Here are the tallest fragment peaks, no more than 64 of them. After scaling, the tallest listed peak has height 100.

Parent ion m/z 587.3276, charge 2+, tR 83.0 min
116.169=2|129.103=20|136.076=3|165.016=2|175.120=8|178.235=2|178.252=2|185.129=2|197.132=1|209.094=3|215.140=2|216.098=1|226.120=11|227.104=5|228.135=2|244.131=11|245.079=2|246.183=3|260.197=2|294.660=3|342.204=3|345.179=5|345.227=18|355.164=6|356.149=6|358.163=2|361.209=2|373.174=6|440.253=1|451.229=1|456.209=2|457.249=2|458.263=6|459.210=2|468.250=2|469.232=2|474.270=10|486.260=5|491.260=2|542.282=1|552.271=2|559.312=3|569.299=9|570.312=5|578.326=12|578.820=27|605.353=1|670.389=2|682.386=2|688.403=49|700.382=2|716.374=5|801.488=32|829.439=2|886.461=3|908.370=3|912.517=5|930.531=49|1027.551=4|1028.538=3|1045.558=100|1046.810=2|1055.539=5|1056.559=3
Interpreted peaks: 175.12: y1 +R | 345.23: y3 +GI | 474.27: y4 +E | 688.40: y6 +TL | 801.49: y7 +L | 930.53: y8 +E | 1045.56: y9 +D | 244.13: b2 +KD | 373.17: b3 +E | 486.26: b4 +L | 829.44: b7 +TLE | 886.46: b8 +G | 670.39: y6-H2O | 912.52: y8-H2O | 1027.55: y9-H2O | 1028.54: y9-NH3 | 226.12: b2-H2O | 227.10: b2-NH3 | 355.16: b3-H2O | 356.15: b3-NH3 | 468.25: b4-H2O | 469.23: b4-NH3 | 569.30: b5-H2O | 682.39: b6-H2O | 345.18: a3 | 458.26: a4 | 578.33: precursor-H2O++ | 578.82: precursor-NH3++ | 197.13: internal LT-H2O | 215.14: internal LT | 245.08: internal DE | 358.16: internal DEL | 459.21: internal DELT
Putative IDs:
  KDELTLEGIR (99%)
Elemental formula: C50H88N14O18
Precursor mass error: +0.5 ppm
Explained intensity: 81%
Bonds covered: 8 of 9
Measured neutral mass: 1172.641 Da
Stretches of unproven order: T5-L6

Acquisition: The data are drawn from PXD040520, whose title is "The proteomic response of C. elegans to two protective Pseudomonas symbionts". This sample is of Caenorhabditis elegans origin. The sample: material: whole body; genotype: wild type; treatment: Pseudomonas lurida MYb11; time: 12 h post L4 (young adult); medium: peptone-free medium plates. Digestion protease: trypsin. MS2 spectra: HCD, acquired on Orbitrap Fusion Lumos.